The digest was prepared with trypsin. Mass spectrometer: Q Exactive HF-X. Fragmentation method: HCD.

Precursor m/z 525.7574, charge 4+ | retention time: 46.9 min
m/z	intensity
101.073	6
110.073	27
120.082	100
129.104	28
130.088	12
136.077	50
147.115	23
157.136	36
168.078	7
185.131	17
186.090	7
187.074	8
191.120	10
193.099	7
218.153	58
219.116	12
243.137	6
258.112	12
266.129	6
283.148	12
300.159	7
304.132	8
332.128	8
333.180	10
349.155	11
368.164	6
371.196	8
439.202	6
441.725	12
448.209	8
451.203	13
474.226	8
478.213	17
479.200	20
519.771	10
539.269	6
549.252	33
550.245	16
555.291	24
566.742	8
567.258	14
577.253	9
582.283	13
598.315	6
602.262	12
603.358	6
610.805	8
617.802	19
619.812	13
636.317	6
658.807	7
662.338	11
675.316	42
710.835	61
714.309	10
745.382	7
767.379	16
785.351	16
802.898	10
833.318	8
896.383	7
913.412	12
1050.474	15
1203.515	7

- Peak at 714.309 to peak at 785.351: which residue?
  The observed gap, 71.042, agrees with the residue mass of alanine (A), 71.037.

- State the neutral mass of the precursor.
  The value is 2099.000 Da, the product of (m/z − 1.00728) and 4.

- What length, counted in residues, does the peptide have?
  The peptide is 19 residues long.

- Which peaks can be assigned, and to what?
  101.073 -> a1 | 110.073 -> immonium H | 120.082 -> immonium F | 129.104 -> y1-H2O | 130.088 -> y1-NH3 | 136.077 -> immonium Y | 147.115 -> y1 | 157.136 -> internal AL-CO | 168.078 -> b2-H2O | 185.131 -> internal AL | 186.090 -> b2 | 187.074 -> internal AN(deam) | 191.120 -> internal FA-CO | 218.153 -> y2 | 219.116 -> internal FA | 258.112 -> internal AN(deam)A | 266.129 -> internal HQ | 300.159 -> internal LAN(deam) | 332.128 -> b3-NH3 | 333.180 -> y3 | 349.155 -> b3 | 368.164 -> internal GYF | 371.196 -> internal ALAN(deam) | 439.202 -> internal GYFA | 448.209 -> y4 | 474.226 -> y13(3+) | 478.213 -> b4-H2O | 479.200 -> b4-NH3 | 539.269 -> a5 | 549.252 -> b5-H2O | 567.258 -> b5 | 577.253 -> y5 | 582.283 -> y10(2+) | 617.802 -> y11(2+) | 662.338 -> b6-H2O | 675.316 -> y12(2+) | 710.835 -> y13(2+) | 714.309 -> y6 | 767.379 -> y14(2+) | 785.351 -> y7 | 802.898 -> y15(2+) | 896.383 -> y8-NH3 | 913.412 -> y8 | 1050.474 -> y9

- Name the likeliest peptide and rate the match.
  {"QGYFALAN(deam)AIHQAHEDDAK": "confident, 99%"}

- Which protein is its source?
  Universal stress protein (KII88_02710, A0AB35FY81, Leuconostoc gelidum), residues 25 to 43; it is shared, with other genes numbering 1.